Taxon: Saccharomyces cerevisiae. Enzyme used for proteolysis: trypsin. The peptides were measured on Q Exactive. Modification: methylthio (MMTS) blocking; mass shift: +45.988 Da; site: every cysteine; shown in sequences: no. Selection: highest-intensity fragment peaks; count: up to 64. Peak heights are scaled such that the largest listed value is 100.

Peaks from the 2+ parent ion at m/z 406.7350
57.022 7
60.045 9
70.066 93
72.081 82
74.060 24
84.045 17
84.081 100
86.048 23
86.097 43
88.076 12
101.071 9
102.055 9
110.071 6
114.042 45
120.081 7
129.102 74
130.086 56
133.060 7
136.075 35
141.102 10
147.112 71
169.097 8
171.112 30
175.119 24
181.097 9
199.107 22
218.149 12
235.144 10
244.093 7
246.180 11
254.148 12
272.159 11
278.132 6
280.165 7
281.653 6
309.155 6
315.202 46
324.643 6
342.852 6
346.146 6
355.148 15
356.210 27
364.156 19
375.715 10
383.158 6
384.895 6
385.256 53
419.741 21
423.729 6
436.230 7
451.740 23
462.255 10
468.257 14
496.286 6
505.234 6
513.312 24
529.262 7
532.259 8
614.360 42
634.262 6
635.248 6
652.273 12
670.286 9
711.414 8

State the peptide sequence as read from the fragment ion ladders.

Since the precursor at m/z 406.7350 has charge 2+, its neutral mass is 811.455 Da.

Start at 19.018 (water plus a proton) and follow the y series from the C-terminus:
y1 175.119: +156.101 = R
y3 385.256: +210.137 = a gap, perhaps L/I + P
y4 513.312: +128.056 = Q
y5 614.360: +101.048 = T
y6 711.414: +97.054 = P
Mass difference, last y ion to MH+: 101.05 = T

From these steps alone: TPTQ[gap 210.137]R.

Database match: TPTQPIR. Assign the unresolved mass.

Gap 210.137 -> PI (210.137)
Calculated mass 811.455 Da; observed 811.455 Da.

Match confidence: 0.99
Explained peaks: imm P 70.066, y(3) 385.256, imm L/I 86.097, y(5) 614.360, a(2) 171.112, y(6)^2+ 356.210, y(1) 175.119, a(1) 74.060, y(4) 513.312, b(2) 199.107, imm Q-17 84.045, a(3) 272.159, b(2)-18 181.097, imm Q 101.071, y(6) 711.414, y(4)-17 496.286